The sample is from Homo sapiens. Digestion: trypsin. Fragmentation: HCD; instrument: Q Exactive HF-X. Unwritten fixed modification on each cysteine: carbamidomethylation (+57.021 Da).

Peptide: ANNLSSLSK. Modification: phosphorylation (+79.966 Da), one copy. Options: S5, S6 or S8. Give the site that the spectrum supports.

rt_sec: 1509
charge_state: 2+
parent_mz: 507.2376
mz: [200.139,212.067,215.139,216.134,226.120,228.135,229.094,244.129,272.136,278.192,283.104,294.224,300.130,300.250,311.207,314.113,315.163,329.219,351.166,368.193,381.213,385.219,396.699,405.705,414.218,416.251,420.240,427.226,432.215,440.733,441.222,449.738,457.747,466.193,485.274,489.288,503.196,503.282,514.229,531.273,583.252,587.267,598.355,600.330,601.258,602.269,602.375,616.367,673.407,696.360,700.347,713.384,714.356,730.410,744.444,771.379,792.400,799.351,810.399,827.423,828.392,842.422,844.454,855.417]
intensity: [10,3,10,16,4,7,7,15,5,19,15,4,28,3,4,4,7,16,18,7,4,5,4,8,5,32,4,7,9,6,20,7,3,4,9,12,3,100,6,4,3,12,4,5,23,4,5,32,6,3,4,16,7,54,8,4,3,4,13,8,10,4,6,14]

The modification is placed on S8, which gives ANNLSSLS(ph)K. Checked against y2+ at 314.113 and b6+ at 587.267: S8 fits, no fit for S6. With the modification on S8 there is a fit to y2+ at 314.113, y4+ at 514.229 and b6+ at 587.267; with it on S5 there is not.

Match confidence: very strong
What each peak is: [(200.139, "internal NL-CO"), (216.134, "y2-H3PO4+"), (228.135, "internal NL"), (229.094, "internal NN"), (272.136, "a3+"), (283.104, "b3-NH3+"), (300.130, "b3+"), (314.113, "y2+"), (329.219, "y3-H3PO4+"), (416.251, "y4-H3PO4+"), (503.282, "y5-H3PO4+"), (514.229, "y4+"), (583.252, "y5-H2O+"), (587.267, "b6+"), (601.258, "y5+"), (616.367, "y6-H3PO4+"), (714.356, "y6+"), (730.410, "y7-H3PO4+"), (828.392, "y7+"), (844.454, "y8-H3PO4+")]